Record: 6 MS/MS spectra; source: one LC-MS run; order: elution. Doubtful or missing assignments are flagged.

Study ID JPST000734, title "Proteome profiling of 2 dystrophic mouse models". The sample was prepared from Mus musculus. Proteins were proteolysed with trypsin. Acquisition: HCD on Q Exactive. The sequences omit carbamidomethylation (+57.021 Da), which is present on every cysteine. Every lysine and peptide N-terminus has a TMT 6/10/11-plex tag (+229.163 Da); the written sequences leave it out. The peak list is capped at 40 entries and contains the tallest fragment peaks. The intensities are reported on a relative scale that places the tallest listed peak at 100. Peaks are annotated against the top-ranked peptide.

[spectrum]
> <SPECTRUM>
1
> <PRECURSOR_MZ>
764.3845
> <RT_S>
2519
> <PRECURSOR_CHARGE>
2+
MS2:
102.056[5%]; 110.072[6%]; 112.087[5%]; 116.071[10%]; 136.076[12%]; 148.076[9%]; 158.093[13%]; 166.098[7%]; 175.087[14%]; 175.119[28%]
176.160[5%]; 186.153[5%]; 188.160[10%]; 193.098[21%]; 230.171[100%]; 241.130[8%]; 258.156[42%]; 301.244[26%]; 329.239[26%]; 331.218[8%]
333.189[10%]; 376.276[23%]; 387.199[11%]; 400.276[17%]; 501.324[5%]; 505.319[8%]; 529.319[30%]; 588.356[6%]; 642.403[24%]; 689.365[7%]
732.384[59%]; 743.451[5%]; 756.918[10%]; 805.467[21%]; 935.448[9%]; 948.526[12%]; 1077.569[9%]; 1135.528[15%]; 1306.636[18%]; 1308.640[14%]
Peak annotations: y1 175.119, b1 329.239, b2 400.276, b3 529.319, b4 642.403, b5 805.467, b6 948.526, b7 1077.569, y1-NH3 158.093, y2-CH4SO 258.156, y3-CH4SO 387.199, y7-CH4SO 935.448, y9-CH4SO 1135.528, a1 301.244, a3 501.324, precursor-CH4SO++ 732.384, immonium E 102.056, immonium R-NH3 112.087, immonium Y 136.076, whole tag 230.171
Suggested sequence: VAELYE(+14.02)EEM(+15.99)R (0.85)
Calculated monoisotopic mass: 1526.7490 Da
Backbone bonds with an ion: 8 of 9

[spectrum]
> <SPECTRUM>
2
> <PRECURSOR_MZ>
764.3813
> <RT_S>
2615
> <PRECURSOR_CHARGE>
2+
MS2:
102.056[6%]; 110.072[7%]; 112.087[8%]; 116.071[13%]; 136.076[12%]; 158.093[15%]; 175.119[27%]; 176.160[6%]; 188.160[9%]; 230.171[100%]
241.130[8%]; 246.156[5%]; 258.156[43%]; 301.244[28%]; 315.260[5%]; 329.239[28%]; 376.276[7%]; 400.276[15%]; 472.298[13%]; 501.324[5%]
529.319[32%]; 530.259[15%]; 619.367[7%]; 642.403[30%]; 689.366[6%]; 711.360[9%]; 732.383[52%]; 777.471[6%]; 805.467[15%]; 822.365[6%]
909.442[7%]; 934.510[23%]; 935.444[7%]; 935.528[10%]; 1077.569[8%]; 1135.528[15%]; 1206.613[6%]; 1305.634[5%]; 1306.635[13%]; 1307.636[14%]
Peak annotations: y1 175.119, b1 329.239, b2 400.276, b3 529.319, b4 642.403, b5 805.467, b6 934.510, b7 1077.569, b8 1206.613, y1-NH3 158.093, y2-CH4SO 258.156, y4-CH4SO 530.259, y6-CH4SO 822.365, y7-CH4SO 935.444, y9-CH4SO 1135.528, a1 301.244, a3 501.324, a5 777.471, precursor-CH4SO++ 732.383, immonium E 102.056, immonium R-NH3 112.087, immonium Y 136.076, whole tag 230.171
Suggested sequence: VAELYEE(+14.02)EM(+15.99)R (0.80); or VAELYEEE(+14.02)M(+15.99)R (0.05)

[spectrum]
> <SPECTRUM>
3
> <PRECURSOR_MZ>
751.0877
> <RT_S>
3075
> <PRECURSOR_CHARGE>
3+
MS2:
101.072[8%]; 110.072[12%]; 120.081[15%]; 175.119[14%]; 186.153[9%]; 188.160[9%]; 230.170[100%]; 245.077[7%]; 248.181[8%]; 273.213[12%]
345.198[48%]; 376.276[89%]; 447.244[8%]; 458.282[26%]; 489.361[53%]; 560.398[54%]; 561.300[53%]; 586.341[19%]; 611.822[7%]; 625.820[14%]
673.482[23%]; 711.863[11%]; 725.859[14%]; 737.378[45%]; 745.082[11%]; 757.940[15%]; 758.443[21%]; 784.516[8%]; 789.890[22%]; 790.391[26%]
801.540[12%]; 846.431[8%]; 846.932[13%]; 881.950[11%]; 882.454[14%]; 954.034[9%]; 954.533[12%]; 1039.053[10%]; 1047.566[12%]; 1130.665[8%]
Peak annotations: none
Suggested sequence: no reliable match

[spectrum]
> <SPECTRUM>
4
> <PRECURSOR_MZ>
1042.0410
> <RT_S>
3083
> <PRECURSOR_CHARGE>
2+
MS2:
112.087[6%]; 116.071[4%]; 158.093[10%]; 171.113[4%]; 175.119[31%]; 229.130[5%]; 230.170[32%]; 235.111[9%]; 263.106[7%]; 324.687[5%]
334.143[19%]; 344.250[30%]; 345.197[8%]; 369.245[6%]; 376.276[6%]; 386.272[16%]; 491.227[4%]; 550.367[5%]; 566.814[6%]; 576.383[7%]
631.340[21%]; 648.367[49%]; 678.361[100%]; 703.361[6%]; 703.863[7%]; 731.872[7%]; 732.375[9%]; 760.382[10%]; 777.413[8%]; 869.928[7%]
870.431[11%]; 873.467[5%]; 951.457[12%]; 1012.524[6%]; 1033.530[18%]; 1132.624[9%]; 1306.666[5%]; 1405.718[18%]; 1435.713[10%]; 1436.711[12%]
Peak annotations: y1 175.119, y6 678.361, y9 951.457, y12 1306.666, y13 1435.713, b1 386.272, b3 648.367, b4 777.413, b7 1132.624, b10 1405.718, b10++ 703.361, b11++ 731.872, b13++ 869.928, y1-NH3 158.093, y2-NH3 229.130, y4-NH3 491.227, b3-NH3 631.340, b4-NH3 760.382, b5-NH3 873.467, precursor-NH3++ 1033.530, int. GI 171.113, int. M(+31.99)V-CO 235.111, int. M(+31.99)V 263.106, int. GIM(+31.99) 334.143, immonium R-NH3 112.087, whole tag 230.170, b10++ M+1 703.863, b11++ M+1 732.375, b13++ M+1 870.431, y13 M+1 1436.711
Suggested sequence: RFDEILEASDGIM(+31.99)VAR (0.90)
Calculated monoisotopic mass: 2082.0618 Da
Backbone bonds with an ion: 8 of 15

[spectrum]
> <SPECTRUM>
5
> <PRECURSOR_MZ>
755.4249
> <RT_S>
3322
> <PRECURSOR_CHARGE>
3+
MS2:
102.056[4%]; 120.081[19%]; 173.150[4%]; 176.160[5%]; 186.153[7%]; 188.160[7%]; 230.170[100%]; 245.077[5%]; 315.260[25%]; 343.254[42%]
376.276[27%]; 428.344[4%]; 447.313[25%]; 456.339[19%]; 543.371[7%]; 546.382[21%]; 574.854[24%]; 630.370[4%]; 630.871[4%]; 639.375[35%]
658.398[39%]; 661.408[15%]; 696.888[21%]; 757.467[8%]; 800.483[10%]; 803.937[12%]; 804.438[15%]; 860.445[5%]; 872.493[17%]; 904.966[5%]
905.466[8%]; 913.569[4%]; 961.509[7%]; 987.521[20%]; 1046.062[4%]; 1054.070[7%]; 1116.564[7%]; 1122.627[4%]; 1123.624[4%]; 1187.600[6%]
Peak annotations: y1 376.276, y2 447.313, y3 546.382, y4 661.408, y8++ 574.854, y9++ 639.375, y10++ 696.888, y12++ 803.937, y14++ 904.966, y15++ 961.509, b1 343.254, b2 456.339, b3 543.371, b4 658.398, b5 757.467, b6 872.493, b7 987.521, b8 1116.564, b9 1187.600, y5-NH3 800.483, y6-NH3 913.569, y9-H2O++ 630.370, a1 315.260, a2 428.344, int. DE 245.077, immonium E 102.056, immonium F 120.081, whole tag 230.170, y9-H2O++ M+1 630.871, y12++ M+1 804.438, y14++ M+1 905.466
Suggested sequence: LLSDVDDEAFIRDVAK (0.75)

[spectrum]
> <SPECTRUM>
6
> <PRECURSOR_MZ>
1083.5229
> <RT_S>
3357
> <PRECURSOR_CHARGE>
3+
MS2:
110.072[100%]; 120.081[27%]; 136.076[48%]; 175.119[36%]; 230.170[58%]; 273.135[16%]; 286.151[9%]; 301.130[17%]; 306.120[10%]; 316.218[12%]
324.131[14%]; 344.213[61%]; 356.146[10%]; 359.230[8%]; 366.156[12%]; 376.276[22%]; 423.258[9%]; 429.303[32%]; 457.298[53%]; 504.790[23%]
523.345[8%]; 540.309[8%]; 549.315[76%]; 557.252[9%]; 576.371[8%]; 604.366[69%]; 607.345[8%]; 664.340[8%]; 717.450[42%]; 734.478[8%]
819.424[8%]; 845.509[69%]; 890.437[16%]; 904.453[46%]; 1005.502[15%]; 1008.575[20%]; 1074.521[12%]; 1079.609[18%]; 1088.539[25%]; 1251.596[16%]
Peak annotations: y1 175.119, y4 549.315, y5 664.340, y7 904.453, y8 1005.502, b1 344.213, b2 457.298, b3 604.366, b4 717.450, b5 845.509, b6 1008.575, b7 1079.609, y2-NH3 286.151, y9-CH4SO 1088.539, y10-CH4SO 1251.596, a1 316.218, a2 429.303, a3 576.371, int. HY-CO 273.135, int. HY 301.130, int. GEH-H2O 306.120, int. GEH 324.131, int. PE(+14.02)D 356.146, immonium H 110.072, immonium F 120.081, immonium Y 136.076, whole tag 230.170
Suggested sequence: NIFLQYASTEVDGEHYM(+15.99)TPE(+14.02)DFVQR (0.75)